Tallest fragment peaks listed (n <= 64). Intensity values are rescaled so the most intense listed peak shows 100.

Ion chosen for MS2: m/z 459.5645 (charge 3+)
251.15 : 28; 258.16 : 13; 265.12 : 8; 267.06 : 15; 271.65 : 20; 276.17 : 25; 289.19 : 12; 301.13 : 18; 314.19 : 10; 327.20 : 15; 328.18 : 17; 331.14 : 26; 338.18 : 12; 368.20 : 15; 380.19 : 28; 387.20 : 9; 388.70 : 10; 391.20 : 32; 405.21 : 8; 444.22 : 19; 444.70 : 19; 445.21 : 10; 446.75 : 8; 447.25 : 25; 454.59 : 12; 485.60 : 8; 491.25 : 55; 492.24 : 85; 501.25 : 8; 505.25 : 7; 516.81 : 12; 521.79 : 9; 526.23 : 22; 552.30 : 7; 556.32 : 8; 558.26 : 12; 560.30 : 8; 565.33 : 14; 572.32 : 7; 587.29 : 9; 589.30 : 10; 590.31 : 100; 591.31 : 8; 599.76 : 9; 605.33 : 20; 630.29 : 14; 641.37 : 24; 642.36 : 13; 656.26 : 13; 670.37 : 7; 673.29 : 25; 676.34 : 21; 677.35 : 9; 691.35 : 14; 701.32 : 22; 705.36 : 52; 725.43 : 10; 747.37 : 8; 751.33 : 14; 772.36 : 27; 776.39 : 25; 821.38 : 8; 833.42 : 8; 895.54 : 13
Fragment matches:
492.24,y4
772.36,b7
276.17,y2
701.32,b6
605.33,y5
630.29,b5
338.18,b3
387.20,y3-H2O
405.21,y3
501.25,b4
Peptide candidates: {"THVYEAAISETR": 0.99}
Modifications: none; Formula: C59H93N17O21; Calculated monoisotopic mass: 1375.6732 Da; Bonds covered: 8 of 11; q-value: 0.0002; From protein: Transcriptional regulator (MXAN_4242, Q1D4K6); Protein positions: 81-92; Organism: Myxococcus xanthus; Measured neutral mass: 1375.672 Da; Order not fixed by the main ion series: T1-V3, T11-R12
Likely co-fragmented peptide: TREGNDLYHEMQDTK (4+), giving b4 444.22, y4 491.25, b5 558.26, y6 751.33

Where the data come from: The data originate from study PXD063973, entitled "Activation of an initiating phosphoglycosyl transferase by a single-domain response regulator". Source organism: Myxococcus xanthus DK 1622. Conditions of this sample: strain: DK1622 background; material: cells. The proteins had been digested by trypsin. Instrument used: Orbitrap Exploris 480. Fragmentation used: HCD.